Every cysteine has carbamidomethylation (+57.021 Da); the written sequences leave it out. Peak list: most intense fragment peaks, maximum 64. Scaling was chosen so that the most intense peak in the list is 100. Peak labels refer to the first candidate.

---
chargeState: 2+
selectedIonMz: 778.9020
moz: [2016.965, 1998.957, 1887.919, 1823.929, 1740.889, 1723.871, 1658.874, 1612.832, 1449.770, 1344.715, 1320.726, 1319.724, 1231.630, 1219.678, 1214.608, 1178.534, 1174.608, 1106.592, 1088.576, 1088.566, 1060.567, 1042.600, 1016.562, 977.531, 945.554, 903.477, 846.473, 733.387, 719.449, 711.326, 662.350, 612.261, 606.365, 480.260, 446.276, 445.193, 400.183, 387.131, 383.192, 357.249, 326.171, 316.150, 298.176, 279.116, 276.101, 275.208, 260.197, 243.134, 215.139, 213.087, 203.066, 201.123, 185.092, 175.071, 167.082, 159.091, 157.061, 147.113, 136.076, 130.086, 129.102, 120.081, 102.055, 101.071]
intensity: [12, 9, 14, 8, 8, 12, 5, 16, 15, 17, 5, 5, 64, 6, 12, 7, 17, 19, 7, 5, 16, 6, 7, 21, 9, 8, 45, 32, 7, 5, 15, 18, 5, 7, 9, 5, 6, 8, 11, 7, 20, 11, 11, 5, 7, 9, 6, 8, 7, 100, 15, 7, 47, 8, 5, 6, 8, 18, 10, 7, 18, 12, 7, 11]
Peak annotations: 147.113: y1 +K, 260.197: y2 +L, 446.276: y3 +W, 662.350: y5 +SE, 733.387: y6 +A, 846.473: y7 +I, 1060.567: y9 +DV, 1174.608: y10 +N, 1231.630: y11 +G, 1344.715: y12 +L, 213.087: b2 +[Delta:H(2)C(2)]-DA, 326.171: b3 +L, 383.192: b4 +G, 612.261: b6 +ND, 711.326: b7 +V, 129.102: y1-18, 130.086: y1-17, 1214.608: y11-17, 185.092: a2, 298.176: a3, 400.183: internal LGND, 102.055: Imm-E, 159.091: Imm-W
Peptide call: [Delta:H(2)C(2)]-DALGNDVIASEWLK
Confidence: 90%
Not ruled out: none close
Share of listed intensity explained: 58%; Bond coverage: 11 of 13; Observed mass: 1555.789 Da; Order not shown by the fragments: D1-A2, S10-E11

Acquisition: Sampled organism(s): Nicotiana benthamiana. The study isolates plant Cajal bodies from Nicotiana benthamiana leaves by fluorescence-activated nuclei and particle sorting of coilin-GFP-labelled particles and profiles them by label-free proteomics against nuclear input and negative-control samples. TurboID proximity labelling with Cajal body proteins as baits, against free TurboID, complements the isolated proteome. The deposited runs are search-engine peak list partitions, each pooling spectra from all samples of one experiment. The sample: material: leaf nuclear fractions and isolated Cajal bodies; extract: fluorescence-activated sorted nuclei and particles, crosslink reversed; method: label-free, Orbitrap Exploris 480, top20 HCD; pooled peak list. Protein digestion was performed with trypsin. These are deconvoluted peaks, so an ion of higher charge, the precursor included, can appear at its 1+ m/z.